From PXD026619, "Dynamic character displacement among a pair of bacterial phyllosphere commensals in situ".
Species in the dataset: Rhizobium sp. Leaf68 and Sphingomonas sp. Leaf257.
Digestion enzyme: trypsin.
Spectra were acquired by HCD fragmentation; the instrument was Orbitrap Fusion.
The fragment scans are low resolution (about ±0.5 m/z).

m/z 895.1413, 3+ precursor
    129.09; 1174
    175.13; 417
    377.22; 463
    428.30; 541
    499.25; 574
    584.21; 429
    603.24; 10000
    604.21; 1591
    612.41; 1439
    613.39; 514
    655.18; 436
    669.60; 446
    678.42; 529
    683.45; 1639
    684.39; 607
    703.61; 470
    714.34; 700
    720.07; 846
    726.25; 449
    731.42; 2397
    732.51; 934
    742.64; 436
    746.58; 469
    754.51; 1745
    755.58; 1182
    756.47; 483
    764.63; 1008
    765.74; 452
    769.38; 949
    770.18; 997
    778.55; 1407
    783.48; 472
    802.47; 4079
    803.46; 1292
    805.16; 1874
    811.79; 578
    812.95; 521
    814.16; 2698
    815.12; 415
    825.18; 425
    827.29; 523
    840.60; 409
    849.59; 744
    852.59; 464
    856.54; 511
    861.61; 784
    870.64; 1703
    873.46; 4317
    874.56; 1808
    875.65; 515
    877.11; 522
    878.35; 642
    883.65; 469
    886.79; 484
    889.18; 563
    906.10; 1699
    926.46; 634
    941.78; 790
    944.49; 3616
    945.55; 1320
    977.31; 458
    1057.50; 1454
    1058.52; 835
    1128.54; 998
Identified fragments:
* 175.13 = y1
* 377.22 = y3
* 428.30 = b4
* 499.25 = b5
* 603.24 = y5
* 604.21 = y5 13C
* 612.41 = b6
* 613.39 = b6 13C
* 678.42 = b14++
* 683.45 = b7
* 684.39 = b7 13C
* 714.34 = y6-NH3
* 720.07 = b15-H2O++
* 731.42 = y6
* 732.51 = y6 13C
* 754.51 = b8
* 778.55 = b16++
* 783.48 = a9
* 802.47 = y7
* 803.46 = y7 13C
* 805.16 = b17-H2O++
* 814.16 = b17++
* 861.61 = b18-H2O++
* 870.64 = b18++ or y17-H2O++
* 873.46 = y8
* 874.56 = y8 13C
* 906.10 = b19++
* 941.78 = b20++
* 944.49 = y9
* 945.55 = y9 13C
* 977.31 = b21++
* 1057.50 = y10
* 1058.52 = y10 13C
* 1128.54 = y11 or y23++
Interpretation: KVEAALAAGDKETATVALAAAQPEMAR (confidence 99%)
Mods: none | Elemental formula: C114H195N33O39S | Monoisotopic mass: 2682.4011 Da | Precursor mass error: +0.4 ppm | Matched intensity: 76% | Stretches of unproven order: K1-A4, G9-A14, T15-V16, P23-E24, M25-A26